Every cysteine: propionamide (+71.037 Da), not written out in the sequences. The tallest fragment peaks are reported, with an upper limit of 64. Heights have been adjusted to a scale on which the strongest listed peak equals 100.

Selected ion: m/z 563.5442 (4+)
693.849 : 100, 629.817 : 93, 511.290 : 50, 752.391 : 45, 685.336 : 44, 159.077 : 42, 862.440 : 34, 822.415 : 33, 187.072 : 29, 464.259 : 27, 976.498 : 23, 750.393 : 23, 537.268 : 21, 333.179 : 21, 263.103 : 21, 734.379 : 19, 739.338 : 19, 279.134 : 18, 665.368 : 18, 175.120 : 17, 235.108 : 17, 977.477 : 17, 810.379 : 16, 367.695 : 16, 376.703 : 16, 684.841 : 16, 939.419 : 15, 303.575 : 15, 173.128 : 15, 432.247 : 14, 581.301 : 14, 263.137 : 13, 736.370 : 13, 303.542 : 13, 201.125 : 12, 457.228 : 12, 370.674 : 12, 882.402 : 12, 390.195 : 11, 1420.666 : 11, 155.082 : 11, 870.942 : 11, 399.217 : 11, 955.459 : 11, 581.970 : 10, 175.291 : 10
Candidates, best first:
1. N[Deamidated]GKPLPGSLQSLRPDEEVGEK (favoured, 80%)
Precursor neutral mass: 2250.148 Da
Peak assignments: 155.082 int PG, 159.077 int GE-CO, 173.128 int SL-CO, 187.072 int GE, 201.125 int SL, 333.179 y3, 367.695 b8-H2O++, 376.703 b8++, 432.247 y4, 511.290 b5, 629.817 y11++, 665.368 b7, 684.841 y12-H2O++, 685.336 y12-NH3++, 693.849 y12++, 734.379 b8-H2O, 750.393 y13++, 752.391 b8, 822.415 y15++, 862.440 y16-NH3++, 870.942 y16++, 976.498 b10-NH3

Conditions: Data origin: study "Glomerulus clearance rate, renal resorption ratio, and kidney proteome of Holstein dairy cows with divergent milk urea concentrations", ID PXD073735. Biological source: Bos taurus. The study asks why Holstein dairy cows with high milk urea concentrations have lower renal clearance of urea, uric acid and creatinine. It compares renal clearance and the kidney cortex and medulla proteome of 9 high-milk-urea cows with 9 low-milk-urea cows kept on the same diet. Experimental condition: strain: German Holstein; material: kidney cortex and medulla; medium: total mixed ration, 15% crude protein. Protease used: trypsin. The mass spectrometer was Q Exactive HF.